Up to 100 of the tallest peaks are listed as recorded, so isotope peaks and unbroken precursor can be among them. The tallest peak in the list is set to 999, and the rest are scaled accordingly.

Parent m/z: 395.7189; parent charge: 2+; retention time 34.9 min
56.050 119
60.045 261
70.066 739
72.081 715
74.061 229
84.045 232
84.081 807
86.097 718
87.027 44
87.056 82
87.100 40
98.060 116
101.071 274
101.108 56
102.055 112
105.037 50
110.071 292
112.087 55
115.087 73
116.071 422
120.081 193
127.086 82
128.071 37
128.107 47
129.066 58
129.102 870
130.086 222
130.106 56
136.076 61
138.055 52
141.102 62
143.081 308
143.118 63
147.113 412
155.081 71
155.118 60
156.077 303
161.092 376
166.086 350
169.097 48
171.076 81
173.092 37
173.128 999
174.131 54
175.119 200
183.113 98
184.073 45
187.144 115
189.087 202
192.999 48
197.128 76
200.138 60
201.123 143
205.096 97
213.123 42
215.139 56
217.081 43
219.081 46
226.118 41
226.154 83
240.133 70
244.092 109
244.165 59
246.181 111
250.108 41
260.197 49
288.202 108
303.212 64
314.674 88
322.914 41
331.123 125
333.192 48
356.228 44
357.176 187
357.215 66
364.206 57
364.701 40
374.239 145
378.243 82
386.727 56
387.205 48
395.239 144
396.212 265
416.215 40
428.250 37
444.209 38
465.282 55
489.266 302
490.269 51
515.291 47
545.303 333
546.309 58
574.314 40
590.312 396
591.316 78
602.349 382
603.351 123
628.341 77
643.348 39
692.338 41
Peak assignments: 147.113 (y1); 246.181 (y2); 374.239 (y3); 489.266 (y4); 602.349 (y5); 189.087 (b2); 129.102 (y1-H2O); 130.086 (y1-NH3); 356.228 (y3-H2O); 357.215 (y3-NH3); 171.076 (b2-H2O); 60.045 (a1); 161.092 (a2); 387.205 (p-NH3^2+); 357.176 (internal-LDQ); 72.081 (immonium V); 74.061 (immonium T); 84.045 (immonium Q-NH3); 84.081 (immonium K-NH3); 86.097 (immonium L/I); 101.071 (immonium Q); 101.108 (immonium K); 87.100 (immonium L/I M+1); 130.106 (y1-H2O M+1); 490.269 (y4 M+1); 603.351 (y5 M+1)
Proposed peptides:
- STLDQVK | 98%
Precursor error: +0.0 ppm | Cleavages seen: 5 of 6 | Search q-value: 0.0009

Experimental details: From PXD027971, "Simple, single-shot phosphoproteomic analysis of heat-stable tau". Species listed for the study: Macaca mulatta and Rattus norvegicus. Conditions of this sample: material: dorsolateral prefrontal cortex; time: 19.5 years of age; age group: aged, low tau phosphorylation; extract: heat-stable fraction, total lysate (unenriched). The sample was digested using trypsin. The mass spectrometer used for acquisition was Q Exactive.